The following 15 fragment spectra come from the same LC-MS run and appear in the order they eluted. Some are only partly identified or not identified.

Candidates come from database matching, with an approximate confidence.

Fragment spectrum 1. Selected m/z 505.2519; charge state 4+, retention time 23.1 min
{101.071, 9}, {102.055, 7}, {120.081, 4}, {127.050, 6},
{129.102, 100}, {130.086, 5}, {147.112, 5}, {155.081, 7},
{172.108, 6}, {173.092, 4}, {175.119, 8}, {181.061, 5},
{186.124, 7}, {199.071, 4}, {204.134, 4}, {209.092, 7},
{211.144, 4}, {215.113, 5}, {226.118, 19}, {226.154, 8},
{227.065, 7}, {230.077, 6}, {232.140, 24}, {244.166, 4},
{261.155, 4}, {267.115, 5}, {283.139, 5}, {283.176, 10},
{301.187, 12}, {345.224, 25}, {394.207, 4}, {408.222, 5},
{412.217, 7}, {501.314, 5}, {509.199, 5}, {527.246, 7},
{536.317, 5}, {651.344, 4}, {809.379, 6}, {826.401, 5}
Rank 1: LNDSQAPKADAQQN(deam)KFNK
Probability correct: 65%
Next best: LN(deam)DSQAPKADAQQNKFNK (confidence 15%)
Same sequence; the site is what is uncertain.
Fragment ions under the best match:
ion	m/z
y1	147.11
y2	261.16
y3	408.22
y4	536.32
y5	651.34
y1-H2O	129.10
y1-NH3	130.09
Q immonium	101.07
F immonium	120.08

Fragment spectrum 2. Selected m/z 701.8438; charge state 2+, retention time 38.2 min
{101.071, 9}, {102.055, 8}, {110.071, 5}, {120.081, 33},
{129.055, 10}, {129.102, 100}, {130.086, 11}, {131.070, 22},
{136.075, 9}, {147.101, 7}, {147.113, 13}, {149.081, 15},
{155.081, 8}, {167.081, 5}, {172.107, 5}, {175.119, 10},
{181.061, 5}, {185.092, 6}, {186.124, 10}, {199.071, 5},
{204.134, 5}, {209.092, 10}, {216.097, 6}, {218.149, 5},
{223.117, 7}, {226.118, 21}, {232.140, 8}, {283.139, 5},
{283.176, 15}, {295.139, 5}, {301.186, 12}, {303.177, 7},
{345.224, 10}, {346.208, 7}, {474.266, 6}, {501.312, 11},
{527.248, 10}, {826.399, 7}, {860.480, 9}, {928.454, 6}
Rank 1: DDPSQSTNVLGAAK
Probability correct: 40%
Fragment ions:
ion	m/z
y1	147.11
y2	218.15
y4	346.21
y9	860.48
y1-H2O	129.10
y1-NH3	130.09
Q immonium	101.07

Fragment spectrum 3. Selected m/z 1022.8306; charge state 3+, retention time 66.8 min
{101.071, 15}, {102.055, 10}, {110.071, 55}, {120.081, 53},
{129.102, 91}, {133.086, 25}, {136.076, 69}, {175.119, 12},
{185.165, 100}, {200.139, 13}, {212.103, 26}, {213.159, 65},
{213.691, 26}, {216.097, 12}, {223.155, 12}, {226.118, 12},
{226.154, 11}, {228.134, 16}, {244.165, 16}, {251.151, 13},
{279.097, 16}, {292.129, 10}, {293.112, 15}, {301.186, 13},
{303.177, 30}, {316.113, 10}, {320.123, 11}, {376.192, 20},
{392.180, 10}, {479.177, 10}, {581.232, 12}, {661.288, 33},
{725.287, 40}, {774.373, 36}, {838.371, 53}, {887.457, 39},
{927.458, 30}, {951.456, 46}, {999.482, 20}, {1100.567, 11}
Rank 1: VLYDAEISQIHQSVTDTN(deam)VILSM(ox)DNSR at M+1
Probability correct: 35%
Next best: VLYDAEISQ(deam)IHQSVTDTNVILSM(ox)DNSR at M+1 (confidence 20%)
Fragment ions under the best match:
ion	m/z
y1	175.12
y3	376.19
y6	725.29
y7	838.37
y8	951.46
b2	213.16
y6-CH4SO	661.29
y7-CH4SO	774.37
y8-CH4SO	887.46
b18-H2O^2	999.48
a2	185.17
internal SQ	216.10
internal IH-CO	223.16
internal IH	251.15
internal YD	279.10
internal DAE	316.11
internal LYD	392.18
internal YDAE	479.18
Q immonium	101.07
E immonium	102.06
H immonium	110.07
Y immonium	136.08

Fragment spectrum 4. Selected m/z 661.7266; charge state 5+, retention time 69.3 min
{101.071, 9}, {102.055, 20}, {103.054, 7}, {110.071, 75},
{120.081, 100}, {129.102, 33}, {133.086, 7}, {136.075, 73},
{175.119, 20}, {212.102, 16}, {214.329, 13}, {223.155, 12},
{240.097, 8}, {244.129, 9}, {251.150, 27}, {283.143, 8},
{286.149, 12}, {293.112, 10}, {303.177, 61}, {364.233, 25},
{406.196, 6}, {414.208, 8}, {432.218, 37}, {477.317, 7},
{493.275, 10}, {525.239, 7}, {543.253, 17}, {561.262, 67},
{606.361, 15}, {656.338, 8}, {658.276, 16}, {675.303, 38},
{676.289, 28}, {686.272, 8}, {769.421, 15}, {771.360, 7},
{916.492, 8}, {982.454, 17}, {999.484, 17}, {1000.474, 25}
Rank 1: ADNKFNKEQQN(deam)AFYEILHLPNLNEEQR at M+1
Probability correct: 40%
Fragment ions:
ion	m/z
y1	175.12
y2	303.18
y3	432.22
y4	561.26
y5	675.30
y8	999.48
y2-NH3	286.15
y3-H2O	414.21
y4-H2O	543.25
y5-NH3	658.28
y6-NH3	771.36
y8-NH3	982.45
internal PN	212.10
internal LH-CO	223.16
internal LH	251.15
internal YE	293.11
internal ILH	364.23
internal YEI	406.20
internal ILHL	477.32
internal EILH	493.28
Q immonium	101.07
E immonium	102.06
H immonium	110.07
F immonium	120.08
Y immonium	136.08

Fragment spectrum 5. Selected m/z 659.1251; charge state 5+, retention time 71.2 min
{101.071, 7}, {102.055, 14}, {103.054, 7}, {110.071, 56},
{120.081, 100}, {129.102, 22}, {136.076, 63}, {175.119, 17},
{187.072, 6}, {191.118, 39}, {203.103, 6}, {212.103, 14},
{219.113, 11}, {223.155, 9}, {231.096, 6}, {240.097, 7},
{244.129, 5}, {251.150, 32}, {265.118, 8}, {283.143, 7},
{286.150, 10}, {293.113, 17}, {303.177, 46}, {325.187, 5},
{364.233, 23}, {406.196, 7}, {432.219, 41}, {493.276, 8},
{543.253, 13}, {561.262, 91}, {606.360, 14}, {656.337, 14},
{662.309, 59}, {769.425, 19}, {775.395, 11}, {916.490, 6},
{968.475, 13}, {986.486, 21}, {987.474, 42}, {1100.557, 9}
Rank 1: ADNKFNKEQQN(deam)AFYEILHLPN(deam)LTEEQR
Probability correct: 30%
Next best: ADN(deam)KFNKEQQNAFYEILHLPN(deam)LTEEQR (confidence 20%); ADNKFN(deam)KEQQNAFYEILHLPN(deam)LTEEQR (confidence 15%); ADNKFNKEQQ(deam)NAFYEILHLPN(deam)LTEEQR (confidence 10%)
Same sequence; the site is what is uncertain.
Fragment ions under the best match:
ion	m/z
y1	175.12
y2	303.18
y3	432.22
y4	561.26
y5	662.31
y6	775.40
y8	987.47
y9	1100.56
b2	187.07
y2-NH3	286.15
y4-H2O	543.25
internal AF-CO	191.12
internal TE-CO	203.10
internal AF	219.11
internal LH-CO	223.16
internal TE	231.10
internal LH	251.15
internal YE-CO	265.12
internal YE	293.11
internal ILH	364.23
internal YEI	406.20
internal EILH	493.28
Q immonium	101.07
E immonium	102.06
H immonium	110.07
F immonium	120.08
Y immonium	136.08

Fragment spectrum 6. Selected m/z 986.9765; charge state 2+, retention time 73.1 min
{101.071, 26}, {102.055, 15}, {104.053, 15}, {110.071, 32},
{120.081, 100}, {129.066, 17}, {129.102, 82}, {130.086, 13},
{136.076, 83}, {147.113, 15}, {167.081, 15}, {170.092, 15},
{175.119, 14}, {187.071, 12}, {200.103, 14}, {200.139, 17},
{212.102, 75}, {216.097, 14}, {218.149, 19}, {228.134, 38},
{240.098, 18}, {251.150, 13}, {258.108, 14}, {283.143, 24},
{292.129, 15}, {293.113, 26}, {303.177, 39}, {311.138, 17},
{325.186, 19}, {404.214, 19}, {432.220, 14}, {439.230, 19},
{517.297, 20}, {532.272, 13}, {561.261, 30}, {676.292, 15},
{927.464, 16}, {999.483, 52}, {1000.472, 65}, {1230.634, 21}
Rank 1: KLEDQLVQ(deam)QEEAEQ(deam)QR
Probability correct: 20%
Next best: KLEDQ(deam)LVQQEEAEQ(deam)QR (confidence 15%); KLEDQLVQQ(deam)EEAEQ(deam)QR (confidence 15%); KLEDQLVQQEEAEQ(deam)QR at M+1 (confidence 10%)
Fragment ions under the best match:
ion	m/z
y1	175.12
y2	303.18
y3	432.22
y4	561.26
Q immonium	101.07
E immonium	102.06

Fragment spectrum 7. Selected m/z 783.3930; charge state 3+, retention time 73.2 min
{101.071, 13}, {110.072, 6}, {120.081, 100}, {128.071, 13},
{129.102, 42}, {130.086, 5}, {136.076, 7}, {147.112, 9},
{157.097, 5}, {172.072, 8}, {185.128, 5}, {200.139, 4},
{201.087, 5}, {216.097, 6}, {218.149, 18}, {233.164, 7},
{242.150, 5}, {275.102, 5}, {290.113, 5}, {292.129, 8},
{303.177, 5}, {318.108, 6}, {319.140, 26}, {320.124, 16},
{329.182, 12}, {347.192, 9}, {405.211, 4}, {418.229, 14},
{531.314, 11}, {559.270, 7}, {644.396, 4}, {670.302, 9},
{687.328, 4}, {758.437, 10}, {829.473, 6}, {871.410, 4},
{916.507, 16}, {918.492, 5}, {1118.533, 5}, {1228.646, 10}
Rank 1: NGFIQ(deam)SLKDDPSQSANLLAEAK at M+1
Probability correct: 30%
Next best: N(deam)GFIQ(deam)SLKDDPSQSANLLAEAK (confidence 30%); NGFIQSLKDDPSQ(deam)SANLLAEAK at M+1 (confidence 20%)
Fragment ions under the best match:
ion	m/z
y1	147.11
y2	218.15
y3	347.19
y4	418.23
y5	531.31
y6	644.40
y7	758.44
y8	829.47
y9	916.51
y12	1228.65
b2	172.07
b3	319.14
y1-H2O	129.10
y1-NH3	130.09
y2-H2O	200.14
y3-H2O	329.18
internal LA	185.13
internal AE	201.09
internal SQ	216.10
Q immonium	101.07
F immonium	120.08

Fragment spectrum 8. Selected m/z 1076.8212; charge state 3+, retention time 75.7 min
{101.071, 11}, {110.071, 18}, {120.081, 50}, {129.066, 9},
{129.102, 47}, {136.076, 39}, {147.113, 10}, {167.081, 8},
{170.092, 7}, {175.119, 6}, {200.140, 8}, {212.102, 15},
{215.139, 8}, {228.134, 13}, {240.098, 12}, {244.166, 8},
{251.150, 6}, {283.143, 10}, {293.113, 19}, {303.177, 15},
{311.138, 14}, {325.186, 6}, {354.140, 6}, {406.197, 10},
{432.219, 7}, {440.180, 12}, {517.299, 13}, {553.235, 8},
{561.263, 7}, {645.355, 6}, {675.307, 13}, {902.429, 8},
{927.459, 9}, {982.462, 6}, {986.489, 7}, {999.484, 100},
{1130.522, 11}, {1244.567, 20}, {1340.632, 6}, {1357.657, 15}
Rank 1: DNNFNKEQQNAFYEILNM(ox)PNLNEEQR
Probability correct: 90%
Fragment ions:
ion	m/z
y1	175.12
y2	303.18
y3	432.22
y4	561.26
y5	675.31
y7	902.43
y8	999.48
y8-NH3	982.46
internal LN-CO	200.14
internal PN	212.10
internal LN	228.13
internal FY-CO	283.14
internal YE	293.11
internal FY	311.14
internal PNL	325.19
internal YEI	406.20
internal FYE	440.18
Q immonium	101.07
F immonium	120.08
Y immonium	136.08

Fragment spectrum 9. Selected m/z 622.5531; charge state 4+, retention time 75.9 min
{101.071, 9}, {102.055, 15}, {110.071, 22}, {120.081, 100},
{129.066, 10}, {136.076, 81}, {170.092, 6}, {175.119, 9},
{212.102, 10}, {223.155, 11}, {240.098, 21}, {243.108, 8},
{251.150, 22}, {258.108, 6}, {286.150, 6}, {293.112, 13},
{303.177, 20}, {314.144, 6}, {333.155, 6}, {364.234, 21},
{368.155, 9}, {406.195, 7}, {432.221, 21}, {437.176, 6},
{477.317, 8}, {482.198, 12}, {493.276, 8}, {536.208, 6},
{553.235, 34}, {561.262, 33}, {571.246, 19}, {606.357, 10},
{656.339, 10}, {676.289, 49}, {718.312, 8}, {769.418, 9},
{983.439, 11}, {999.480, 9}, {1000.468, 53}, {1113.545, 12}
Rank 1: EQQNAFYEILHLPNLN(deam)EEQR at M+1
Probability correct: 90%
Fragment ions:
ion	m/z
y1	175.12
y2	303.18
y3	432.22
y4	561.26
y5	676.29
y8	1000.47
y9	1113.55
b2	258.11
b5	571.25
b6	718.31
y2-NH3	286.15
y8-NH3	983.44
b2-H2O	240.10
b3-H2O	368.16
b4-H2O	482.20
b5-H2O	553.24
a1	102.06
internal PN	212.10
internal LH-CO	223.16
internal QN	243.11
internal LH	251.15
internal YE	293.11
internal QNA	314.14
internal NAF	333.16
internal ILH	364.23
internal YEI	406.20
internal ILHL	477.32
internal EILH	493.28
Q immonium	101.07
H immonium	110.07
F immonium	120.08
Y immonium	136.08

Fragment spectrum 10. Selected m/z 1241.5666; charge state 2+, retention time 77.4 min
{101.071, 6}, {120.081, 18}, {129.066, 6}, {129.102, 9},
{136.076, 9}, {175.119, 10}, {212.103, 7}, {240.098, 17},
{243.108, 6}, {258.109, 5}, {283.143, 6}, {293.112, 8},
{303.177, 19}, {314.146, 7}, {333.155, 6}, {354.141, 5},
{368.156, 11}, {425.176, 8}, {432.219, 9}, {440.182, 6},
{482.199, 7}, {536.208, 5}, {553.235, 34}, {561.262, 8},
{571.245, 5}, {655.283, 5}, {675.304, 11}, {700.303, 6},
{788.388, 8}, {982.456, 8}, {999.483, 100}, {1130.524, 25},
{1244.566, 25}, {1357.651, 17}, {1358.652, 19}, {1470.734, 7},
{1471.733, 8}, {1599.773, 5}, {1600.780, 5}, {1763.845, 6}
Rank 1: EQQN(deam)AFYEILNMPNLNEEQR at M+1
Probability correct: 85%
Fragment ions:
ion	m/z
y1	175.12
y2	303.18
y3	432.22
y4	561.26
y5	675.30
y6	788.39
y8	999.48
y9	1130.52
y10	1244.57
y11	1357.65
y12	1470.73
y13	1599.77
b2	258.11
y8-NH3	982.46
b2-H2O	240.10
b3-H2O	368.16
internal PN	212.10
internal YE	293.11
internal FYE	440.18
Q immonium	101.07
F immonium	120.08
Y immonium	136.08
y11 M+1	1358.65
y12 M+1	1471.73
y13 M+1	1600.78

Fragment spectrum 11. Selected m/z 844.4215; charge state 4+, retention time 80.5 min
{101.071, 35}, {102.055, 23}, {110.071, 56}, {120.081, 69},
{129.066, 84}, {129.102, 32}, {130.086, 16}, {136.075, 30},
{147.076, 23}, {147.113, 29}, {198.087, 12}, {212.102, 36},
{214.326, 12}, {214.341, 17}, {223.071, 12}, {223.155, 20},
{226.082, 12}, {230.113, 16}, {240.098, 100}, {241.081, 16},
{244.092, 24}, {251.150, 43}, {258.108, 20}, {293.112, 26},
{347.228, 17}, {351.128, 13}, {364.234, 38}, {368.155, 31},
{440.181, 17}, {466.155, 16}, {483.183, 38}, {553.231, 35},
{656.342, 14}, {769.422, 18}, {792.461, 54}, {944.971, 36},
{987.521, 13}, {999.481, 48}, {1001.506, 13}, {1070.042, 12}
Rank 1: EQQNAFYEILHLPN(deam)LNEEQRN(deam)GFIQSLK
Probability correct: 35%
Next best: EQQNAFYEILHLPNLN(deam)EEQRN(deam)GFIQSLK (confidence 30%); EQQNAFYEILHLPNLNEEQ(deam)RN(deam)GFIQSLK (confidence 10%)
Same sequence; the site is what is uncertain.
Fragment ions under the best match:
ion	m/z
y1	147.11
y3	347.23
y7	792.46
y16^2	944.97
y17^2	1001.51
y18^2	1070.04
b2	258.11
y1-H2O	129.10
y1-NH3	130.09
b2-H2O	240.10
b2-NH3	241.08
b3-H2O	368.16
b4-NH3	483.18
b5-H2O	553.23
a1	102.06
a2	230.11
internal LH-CO	223.16
internal NE-H2O	226.08
internal NE	244.09
internal LH	251.15
internal YE	293.11
internal ILH	364.23
internal FYE	440.18
Q immonium	101.07
H immonium	110.07
F immonium	120.08
Y immonium	136.08

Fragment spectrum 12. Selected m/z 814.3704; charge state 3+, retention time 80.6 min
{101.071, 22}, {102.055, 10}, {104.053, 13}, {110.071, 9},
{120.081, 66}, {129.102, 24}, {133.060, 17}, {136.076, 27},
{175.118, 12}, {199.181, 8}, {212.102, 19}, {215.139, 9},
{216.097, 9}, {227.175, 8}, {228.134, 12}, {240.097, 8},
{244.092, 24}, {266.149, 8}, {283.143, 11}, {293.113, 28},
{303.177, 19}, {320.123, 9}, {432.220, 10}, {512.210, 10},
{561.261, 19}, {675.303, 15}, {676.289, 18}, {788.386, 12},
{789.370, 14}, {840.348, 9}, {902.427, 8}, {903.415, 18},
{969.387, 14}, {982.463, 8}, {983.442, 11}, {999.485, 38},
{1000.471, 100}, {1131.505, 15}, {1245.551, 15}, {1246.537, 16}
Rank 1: DQQSAFYEILNMPNLN(deam)EEQR at M+1
Probability correct: 35%
Next best: DQQSAFYEILN(deam)MPNLN(deam)EEQR (confidence 30%); DQQSAFYEILN(deam)MPN(deam)LNEEQR (confidence 20%)
Fragment ions under the best match:
ion	m/z
y1	175.12
y2	303.18
y3	432.22
y4	561.26
y5	676.29
y6	789.37
y7	903.42
y8	1000.47
y9	1131.51
y10	1245.55
b2	244.09
b7	840.35
b8	969.39
y8-H2O	982.46
y8-NH3	983.44
b5-H2O	512.21
a2	216.10
internal IL-CO	199.18
internal PN	212.10
internal IL	227.18
internal LN	228.13
internal YE	293.11
Q immonium	101.07
E immonium	102.06
M immonium	104.05
F immonium	120.08
Y immonium	136.08

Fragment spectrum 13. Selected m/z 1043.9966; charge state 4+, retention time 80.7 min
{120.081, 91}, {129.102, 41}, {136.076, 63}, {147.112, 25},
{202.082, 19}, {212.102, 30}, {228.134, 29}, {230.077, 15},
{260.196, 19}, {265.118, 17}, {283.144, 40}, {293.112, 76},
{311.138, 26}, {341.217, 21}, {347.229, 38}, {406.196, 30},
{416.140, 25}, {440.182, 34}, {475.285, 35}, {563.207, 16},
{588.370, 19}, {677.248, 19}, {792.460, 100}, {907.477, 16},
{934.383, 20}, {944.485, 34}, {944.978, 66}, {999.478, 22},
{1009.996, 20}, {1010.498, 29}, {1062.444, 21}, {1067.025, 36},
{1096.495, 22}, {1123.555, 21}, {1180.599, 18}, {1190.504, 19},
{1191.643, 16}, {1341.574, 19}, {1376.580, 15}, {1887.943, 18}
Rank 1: ADNN(deam)FNKEQQNAFYEILNMPNLNEEQRN(deam)GFIQSLK
Probability correct: 50%
Next best: ADN(deam)NFNKEQQNAFYEILNMPNLNEEQRN(deam)GFIQSLK (confidence 45%)
Same sequence; the site is what is uncertain.
Fragment ions under the best match:
ion	m/z
y1	147.11
y2	260.20
y3	347.23
y4	475.29
y5	588.37
y7	792.46
y8	907.48
y10	1191.64
y16	1887.94
y16^2	944.49
y17^2	1010.00
y18^2	1067.03
y19^2	1123.56
b4	416.14
b5	563.21
b6	677.25
b8	934.38
b9	1062.44
b10	1190.50
y1-H2O	129.10
internal DN-CO	202.08
internal PN	212.10
internal LN	228.13
internal DN	230.08
internal YE-CO	265.12
internal FY-CO	283.14
internal YE	293.11
internal FY	311.14
internal ILN	341.22
internal YEI	406.20
internal FYE	440.18
F immonium	120.08
Y immonium	136.08
y17^2 M+1	1010.50

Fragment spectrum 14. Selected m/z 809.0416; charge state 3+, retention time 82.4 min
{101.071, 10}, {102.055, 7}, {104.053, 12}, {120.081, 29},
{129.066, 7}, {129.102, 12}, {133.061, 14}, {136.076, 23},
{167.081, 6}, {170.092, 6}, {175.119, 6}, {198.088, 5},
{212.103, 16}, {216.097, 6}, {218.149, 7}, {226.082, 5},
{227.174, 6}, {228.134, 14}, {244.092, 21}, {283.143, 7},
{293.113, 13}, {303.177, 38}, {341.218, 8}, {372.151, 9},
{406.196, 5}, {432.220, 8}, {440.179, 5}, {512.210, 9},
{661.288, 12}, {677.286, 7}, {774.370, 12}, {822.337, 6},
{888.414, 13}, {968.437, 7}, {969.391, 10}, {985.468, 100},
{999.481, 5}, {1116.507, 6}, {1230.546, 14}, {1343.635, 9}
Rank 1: DQQSAFYEILNMPNLNDEQR
Probability correct: 75%
Fragment ions:
ion	m/z
y1	175.12
y2	303.18
y3	432.22
y5	661.29
y6	774.37
y7	888.41
y8	985.47
y9	1116.51
y10	1230.55
y11	1343.64
b2	244.09
b3	372.15
b6	677.29
b8	969.39
y8-NH3	968.44
b2-H2O	226.08
b5-H2O	512.21
b7-H2O	822.34
a2	216.10
internal PN	212.10
internal IL	227.17
internal LN	228.13
internal YE	293.11
internal ILN	341.22
internal YEI	406.20
internal FYE	440.18
Q immonium	101.07
E immonium	102.06
M immonium	104.05
F immonium	120.08
Y immonium	136.08

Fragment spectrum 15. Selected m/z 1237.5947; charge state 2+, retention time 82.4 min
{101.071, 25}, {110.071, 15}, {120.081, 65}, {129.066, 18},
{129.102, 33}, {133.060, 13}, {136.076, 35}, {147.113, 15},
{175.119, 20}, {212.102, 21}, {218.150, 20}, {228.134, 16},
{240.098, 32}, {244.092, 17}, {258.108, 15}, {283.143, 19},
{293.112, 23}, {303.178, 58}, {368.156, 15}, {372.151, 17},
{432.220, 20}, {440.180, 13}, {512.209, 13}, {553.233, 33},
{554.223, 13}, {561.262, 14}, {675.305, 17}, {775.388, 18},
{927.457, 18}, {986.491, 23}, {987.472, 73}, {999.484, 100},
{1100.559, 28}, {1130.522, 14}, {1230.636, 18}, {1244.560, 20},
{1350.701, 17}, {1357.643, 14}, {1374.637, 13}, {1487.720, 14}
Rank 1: EQQN(deam)AFYEILHLPN(deam)LTEEQR
Probability correct: 70%
Fragment ions:
ion	m/z
y1	175.12
y2	303.18
y3	432.22
y4	561.26
y6	775.39
y8	987.47
y9	1100.56
y11	1350.70
b2	258.11
b11	1374.64
b12	1487.72
b2-H2O	240.10
b3-H2O	368.16
b5-H2O	554.22
internal QN(deam)	244.09
internal YE	293.11
internal QQN(deam)	372.15
internal FYE	440.18
Q immonium	101.07
H immonium	110.07
F immonium	120.08
Y immonium	136.08

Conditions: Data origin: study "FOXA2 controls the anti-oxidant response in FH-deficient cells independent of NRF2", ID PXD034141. This sample is of Mus musculus origin. Sample details: strain: Fh1fl/fl cell line; material: cells; genotype: wild type (Fh1 floxed); treatment: normal IgG pull-down; time: 48 hours culture; extract: RIME immunoprecipitation, on-bead tryptic digest. Digestion was done with trypsin. The instrument was Q Exactive HF, and the fragmentation method was HCD.